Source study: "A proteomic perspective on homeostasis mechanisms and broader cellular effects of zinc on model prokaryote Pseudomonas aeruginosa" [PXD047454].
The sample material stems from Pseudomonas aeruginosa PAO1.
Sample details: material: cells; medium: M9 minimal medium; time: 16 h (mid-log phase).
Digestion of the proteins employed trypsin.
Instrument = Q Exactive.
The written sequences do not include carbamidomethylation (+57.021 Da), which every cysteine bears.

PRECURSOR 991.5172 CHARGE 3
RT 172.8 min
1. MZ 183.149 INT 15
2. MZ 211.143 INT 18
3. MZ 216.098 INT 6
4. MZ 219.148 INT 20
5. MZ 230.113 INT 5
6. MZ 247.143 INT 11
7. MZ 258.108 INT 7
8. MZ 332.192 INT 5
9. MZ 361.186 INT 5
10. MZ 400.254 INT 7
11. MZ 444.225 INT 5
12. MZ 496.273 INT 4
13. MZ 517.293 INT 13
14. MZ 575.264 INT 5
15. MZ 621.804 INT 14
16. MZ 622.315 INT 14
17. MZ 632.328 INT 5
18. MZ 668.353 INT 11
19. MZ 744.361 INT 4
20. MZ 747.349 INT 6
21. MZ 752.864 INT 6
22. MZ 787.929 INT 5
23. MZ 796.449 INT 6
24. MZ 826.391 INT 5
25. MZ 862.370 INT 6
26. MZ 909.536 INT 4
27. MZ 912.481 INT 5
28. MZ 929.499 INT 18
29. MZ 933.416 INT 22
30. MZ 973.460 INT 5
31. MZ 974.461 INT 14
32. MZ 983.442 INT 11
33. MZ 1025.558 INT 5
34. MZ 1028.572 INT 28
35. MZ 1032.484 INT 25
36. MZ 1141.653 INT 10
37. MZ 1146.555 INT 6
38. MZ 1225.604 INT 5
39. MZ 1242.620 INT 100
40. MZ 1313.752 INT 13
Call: FVNTMTQKPTVEQLIPLVADDDQELK
ID confidence: probable
Other contenders: none in contention
Modifications: none | Theoretical neutral mass: 2971.5212 Da | Bonds covered: 10 of 25 | Protein's organism: Pseudomonas aeruginosa | Precursor neutral mass: 2971.530 Da | Order taken from the database: F1-V2, T4-Q13, P16-L17, Q23-K26
Assigned peaks:
m/z 183.149: int. IP-CO
m/z 211.143: int. IP
m/z 216.098: int. NT
m/z 219.148: a2
m/z 230.113: int. TQ
m/z 247.143: b2
m/z 258.108: int. EQ
m/z 361.186: b3
m/z 444.225: b4-H2O
m/z 496.273: int. PLVAD
m/z 517.293: y4
m/z 575.264: b5-H2O
m/z 621.804: y11^2+
m/z 632.328: y5
m/z 744.361: b13-NH3^2+
m/z 747.349: y6
m/z 752.864: b13^2+
m/z 862.370: y7
m/z 933.416: y8
m/z 1032.484: y9
m/z 1225.604: y11-NH3
m/z 1242.620: y11